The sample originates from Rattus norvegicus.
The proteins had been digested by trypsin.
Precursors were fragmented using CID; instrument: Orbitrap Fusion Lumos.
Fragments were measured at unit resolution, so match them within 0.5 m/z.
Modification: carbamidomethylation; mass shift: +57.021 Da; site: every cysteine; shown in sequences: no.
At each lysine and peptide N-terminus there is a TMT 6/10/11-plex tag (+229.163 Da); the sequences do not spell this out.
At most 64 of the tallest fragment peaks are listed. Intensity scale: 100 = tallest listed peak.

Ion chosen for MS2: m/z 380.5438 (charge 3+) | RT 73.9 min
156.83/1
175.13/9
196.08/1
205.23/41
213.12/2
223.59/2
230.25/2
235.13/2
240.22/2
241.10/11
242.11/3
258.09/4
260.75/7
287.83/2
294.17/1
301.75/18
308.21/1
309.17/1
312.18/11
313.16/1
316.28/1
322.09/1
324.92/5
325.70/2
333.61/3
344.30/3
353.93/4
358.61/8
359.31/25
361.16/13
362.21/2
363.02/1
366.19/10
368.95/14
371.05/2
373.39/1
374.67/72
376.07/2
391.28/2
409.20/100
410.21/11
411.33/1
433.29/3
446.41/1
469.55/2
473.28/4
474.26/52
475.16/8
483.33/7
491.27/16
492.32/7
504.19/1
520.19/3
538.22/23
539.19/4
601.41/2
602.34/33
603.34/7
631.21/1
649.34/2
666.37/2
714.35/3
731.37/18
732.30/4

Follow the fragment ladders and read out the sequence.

At charge 3+, a precursor m/z of 380.5438 gives a neutral mass of 1138.610 Da.

We read the y series from the C-terminus, starting from water plus a proton (19.018):
y1 175.13: +156.11 = R
y2 312.18: +137.05 = H
y3 409.20: +97.02 = P
y4 538.22: +129.02 = E
Difference between MH+ and the last y ion: 601.40 = possibly W + W, after taking off the terminal +229.16

b series, N-terminal residue first, counted from a proton (1.007):
b1 361.16: +360.15 = M with the terminal +229.16
b2 474.26: +113.10 = L/I
b3 602.34: +128.08 = Q
b4 731.37: +129.03 = E
Going from the last b ion to the whole peptide (MH+ minus water): 390.24 = a gap of unknown composition

This spectrum was matched to MIQEPHR, which has a computed mass of 1138.612 Da. The steps do not tell L from I, so the letters chosen there are not shown by the ladders.

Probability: 0.99
Assignments: y1 (175.13), y2 (312.18), y3 (409.20), y3²⁺ (205.23), y4 (538.22), y5²⁺ (333.61), b1 (361.16), b2 (474.26), b3 (602.34), b3²⁺ (301.75), b4 (731.37), b4²⁺ (366.19), b6²⁺ (483.33), b4-NH3 (714.35), precursor-H2O³⁺ (374.67), b1 13C (362.21), y3 13C (410.21), b2 13C (475.16), y4 13C (539.19), b3 13C (603.34), b4 13C (732.30)